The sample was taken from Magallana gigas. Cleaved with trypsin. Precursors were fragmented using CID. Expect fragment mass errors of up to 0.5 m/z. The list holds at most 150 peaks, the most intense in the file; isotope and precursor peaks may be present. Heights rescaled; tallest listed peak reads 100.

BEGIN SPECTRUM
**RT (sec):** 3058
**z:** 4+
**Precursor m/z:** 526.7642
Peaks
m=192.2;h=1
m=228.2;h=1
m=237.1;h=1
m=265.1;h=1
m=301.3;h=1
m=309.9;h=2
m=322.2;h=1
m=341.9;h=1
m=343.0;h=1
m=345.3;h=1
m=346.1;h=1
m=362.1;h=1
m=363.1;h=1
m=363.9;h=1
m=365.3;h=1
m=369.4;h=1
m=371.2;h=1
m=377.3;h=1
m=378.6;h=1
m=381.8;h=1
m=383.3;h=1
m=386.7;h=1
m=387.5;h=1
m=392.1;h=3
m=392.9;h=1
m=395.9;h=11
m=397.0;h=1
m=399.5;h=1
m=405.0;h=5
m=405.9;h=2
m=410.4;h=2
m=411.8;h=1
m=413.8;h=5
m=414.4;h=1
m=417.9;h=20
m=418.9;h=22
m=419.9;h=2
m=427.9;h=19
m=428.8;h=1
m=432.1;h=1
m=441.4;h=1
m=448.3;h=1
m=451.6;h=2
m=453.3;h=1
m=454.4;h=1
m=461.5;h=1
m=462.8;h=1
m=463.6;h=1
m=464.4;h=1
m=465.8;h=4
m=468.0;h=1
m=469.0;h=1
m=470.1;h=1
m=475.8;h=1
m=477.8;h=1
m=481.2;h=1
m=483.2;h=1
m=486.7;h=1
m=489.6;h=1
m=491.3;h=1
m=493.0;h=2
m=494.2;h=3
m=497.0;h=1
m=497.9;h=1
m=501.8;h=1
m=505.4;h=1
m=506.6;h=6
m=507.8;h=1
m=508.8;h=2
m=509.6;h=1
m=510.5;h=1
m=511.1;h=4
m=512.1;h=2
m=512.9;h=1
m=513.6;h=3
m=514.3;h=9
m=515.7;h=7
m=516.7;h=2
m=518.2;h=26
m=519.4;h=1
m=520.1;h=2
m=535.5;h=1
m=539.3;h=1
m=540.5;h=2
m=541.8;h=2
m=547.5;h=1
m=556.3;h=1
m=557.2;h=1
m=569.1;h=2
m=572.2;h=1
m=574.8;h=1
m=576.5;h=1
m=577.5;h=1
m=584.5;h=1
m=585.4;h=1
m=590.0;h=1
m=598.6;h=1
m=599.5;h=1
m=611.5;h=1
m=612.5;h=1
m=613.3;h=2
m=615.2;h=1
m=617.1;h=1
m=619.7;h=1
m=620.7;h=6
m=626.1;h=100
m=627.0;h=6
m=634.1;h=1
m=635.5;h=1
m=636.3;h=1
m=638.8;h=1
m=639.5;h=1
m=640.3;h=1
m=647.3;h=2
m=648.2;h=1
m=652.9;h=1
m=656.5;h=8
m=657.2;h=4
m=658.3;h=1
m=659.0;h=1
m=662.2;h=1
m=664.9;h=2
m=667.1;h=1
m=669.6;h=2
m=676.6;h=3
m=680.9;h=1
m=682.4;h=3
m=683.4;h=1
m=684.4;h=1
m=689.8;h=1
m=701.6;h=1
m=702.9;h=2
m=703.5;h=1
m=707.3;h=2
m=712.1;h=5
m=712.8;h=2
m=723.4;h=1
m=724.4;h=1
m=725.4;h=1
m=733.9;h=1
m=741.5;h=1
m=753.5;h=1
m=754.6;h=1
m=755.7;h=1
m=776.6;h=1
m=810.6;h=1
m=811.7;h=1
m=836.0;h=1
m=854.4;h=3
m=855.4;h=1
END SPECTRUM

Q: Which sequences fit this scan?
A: INHVAM[Oxidation]ATPDIDKAASMFR, 99%

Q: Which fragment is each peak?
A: 417.9 is y11+++, 418.9 is b8-H2O++, 427.9 is b8++, 518.2 is y14-H2O+++ or b5-NH3, 626.1 is y11++, 676.6 is y12++, 854.4 is b8, 855.4 is b8 iso1

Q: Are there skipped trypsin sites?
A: The enzyme failed to cut after K13, giving a count of 1.